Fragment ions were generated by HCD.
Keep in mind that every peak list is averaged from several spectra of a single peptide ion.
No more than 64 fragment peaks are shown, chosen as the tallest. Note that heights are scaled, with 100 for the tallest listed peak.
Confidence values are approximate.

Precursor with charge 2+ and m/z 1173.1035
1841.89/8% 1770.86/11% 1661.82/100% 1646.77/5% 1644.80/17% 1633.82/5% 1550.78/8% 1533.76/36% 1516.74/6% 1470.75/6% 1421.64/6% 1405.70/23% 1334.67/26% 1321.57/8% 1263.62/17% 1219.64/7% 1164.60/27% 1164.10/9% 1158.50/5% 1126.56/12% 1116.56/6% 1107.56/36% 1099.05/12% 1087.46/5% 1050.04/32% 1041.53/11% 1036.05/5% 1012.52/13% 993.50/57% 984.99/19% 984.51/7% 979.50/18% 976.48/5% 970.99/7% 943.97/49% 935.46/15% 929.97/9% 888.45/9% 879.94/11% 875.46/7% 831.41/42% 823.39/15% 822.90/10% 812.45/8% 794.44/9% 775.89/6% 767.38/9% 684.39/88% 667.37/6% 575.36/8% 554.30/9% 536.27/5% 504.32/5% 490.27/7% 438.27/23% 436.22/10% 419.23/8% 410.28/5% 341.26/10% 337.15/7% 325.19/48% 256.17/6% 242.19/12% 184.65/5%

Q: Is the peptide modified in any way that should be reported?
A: Negative.

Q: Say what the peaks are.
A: 684.39 y(6); 812.45 y(7) +Q; 1219.64 y(11); 1470.75 y(13) +HN; 1770.86 y(16) +GNE; 1841.89 y(17) +A; 1116.56 y(20)²⁺ +KVY; 242.19 b(2) +LK; 341.26 b(3) +V; 504.32 b(4) +Y; 575.36 b(5) +A; 875.46 b(8) +GNE; 1012.52 b(9) +H; 1126.56 b(10) +N; 1263.62 b(11) +H; 1334.67 b(12) +A; 1405.70 b(13) +A; 1533.76 b(14) +Q; 767.38 b(14)²⁺; 1661.82 b(15) +Q; 831.41 b(15)²⁺; 879.94 b(16)²⁺ +P; 943.97 b(17)²⁺ +Q; 993.50 b(18)²⁺ +V; 1050.04 b(19)²⁺ +L; 1107.56 b(20)²⁺ +D; 794.44 y(7)-H2O; 1516.74 b(14)-NH3; 1644.80 b(15)-NH3; 822.90 b(15)-NH3²⁺; 935.46 b(17)-NH3²⁺; 984.99 b(18)-NH3²⁺; 1041.53 b(19)-NH3²⁺; 1099.05 b(20)-NH3²⁺; 1633.82 a(15); 1164.10 parent-H2O²⁺; 1164.60 parent-NH3²⁺; 325.19 internal-PQV; 438.27 internal-PQVL

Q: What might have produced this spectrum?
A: LKVYAGNEHNHAAQQPQVLDI
Probability correct: 0.99
Not ruled out: none found

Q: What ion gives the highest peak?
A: Peak m/z 1661.82 -> b(15): the first 15 residues (LKVYAGNEHNHAAQQ), charge 1+.